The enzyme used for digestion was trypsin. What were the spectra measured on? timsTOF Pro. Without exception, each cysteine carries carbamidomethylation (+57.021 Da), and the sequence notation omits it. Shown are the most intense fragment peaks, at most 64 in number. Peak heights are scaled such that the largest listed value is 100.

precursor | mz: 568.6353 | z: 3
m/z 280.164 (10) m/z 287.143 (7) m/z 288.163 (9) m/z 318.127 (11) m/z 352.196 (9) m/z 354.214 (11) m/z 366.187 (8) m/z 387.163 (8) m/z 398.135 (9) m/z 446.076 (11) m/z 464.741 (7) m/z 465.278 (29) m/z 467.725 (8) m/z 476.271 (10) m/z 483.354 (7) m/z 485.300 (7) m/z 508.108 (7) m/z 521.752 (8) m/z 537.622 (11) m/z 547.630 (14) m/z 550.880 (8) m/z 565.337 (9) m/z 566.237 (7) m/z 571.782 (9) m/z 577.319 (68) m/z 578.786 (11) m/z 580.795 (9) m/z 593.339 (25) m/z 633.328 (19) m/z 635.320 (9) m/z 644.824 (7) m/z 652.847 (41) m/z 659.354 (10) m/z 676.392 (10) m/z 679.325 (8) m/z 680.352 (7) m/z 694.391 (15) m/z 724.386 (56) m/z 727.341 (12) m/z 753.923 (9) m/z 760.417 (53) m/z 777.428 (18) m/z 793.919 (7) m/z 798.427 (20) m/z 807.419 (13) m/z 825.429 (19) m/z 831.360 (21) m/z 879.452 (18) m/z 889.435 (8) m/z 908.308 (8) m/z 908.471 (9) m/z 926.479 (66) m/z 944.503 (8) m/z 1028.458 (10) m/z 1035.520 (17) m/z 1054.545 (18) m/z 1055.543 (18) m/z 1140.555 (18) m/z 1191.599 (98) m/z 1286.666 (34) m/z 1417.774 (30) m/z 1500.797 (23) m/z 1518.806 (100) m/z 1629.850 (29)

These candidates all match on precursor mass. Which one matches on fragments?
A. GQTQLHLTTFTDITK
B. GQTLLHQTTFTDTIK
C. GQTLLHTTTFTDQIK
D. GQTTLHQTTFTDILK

Pick B, GQTLLHQTTFTDTIK.

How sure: high, 99%
Peak assignments: 318.127 (int(TDT)), 465.278 (int(TLLH)), 476.271 (y4), 577.319 (y5), 633.328 (b6-NH3), 652.847 (y11 2+), 724.386 (y6), 760.417 (b7-H2O), 807.419 (y7-H2O), 825.429 (y7), 879.452 (b8), 908.471 (y8-H2O), 926.479 (y8), 1054.545 (y9), 1055.543 (y9 iso1), 1191.599 (y10), 1286.666 (y11-H2O), 1417.774 (y12), 1500.797 (y13-H2O), 1518.806 (y13), 1629.850 (y14-NH3)